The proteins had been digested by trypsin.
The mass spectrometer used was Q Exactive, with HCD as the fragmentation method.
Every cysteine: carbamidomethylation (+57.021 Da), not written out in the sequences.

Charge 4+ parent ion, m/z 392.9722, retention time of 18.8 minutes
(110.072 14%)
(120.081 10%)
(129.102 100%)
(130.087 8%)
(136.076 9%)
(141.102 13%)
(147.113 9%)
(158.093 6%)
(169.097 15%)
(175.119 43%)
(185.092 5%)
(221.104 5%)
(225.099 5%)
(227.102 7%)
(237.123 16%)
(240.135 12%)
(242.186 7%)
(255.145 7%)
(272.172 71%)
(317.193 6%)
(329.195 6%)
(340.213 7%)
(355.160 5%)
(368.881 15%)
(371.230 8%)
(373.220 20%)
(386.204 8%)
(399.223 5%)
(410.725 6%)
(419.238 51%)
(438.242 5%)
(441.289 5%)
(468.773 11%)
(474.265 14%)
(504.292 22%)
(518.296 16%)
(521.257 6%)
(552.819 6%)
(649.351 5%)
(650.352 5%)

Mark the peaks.
158.093 is y1-NH3 | 175.119 is y1 | 242.186 is b2 | 255.145 is y2-NH3 | 272.172 is y2 | 355.160 is internal PEQ | 371.230 is b3 | 373.220 is y3 | 474.265 is y4 | 649.351 is b11++

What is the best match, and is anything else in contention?
IKELKPEQETTPR, probability 98%

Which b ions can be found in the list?
b2, b3 and b11.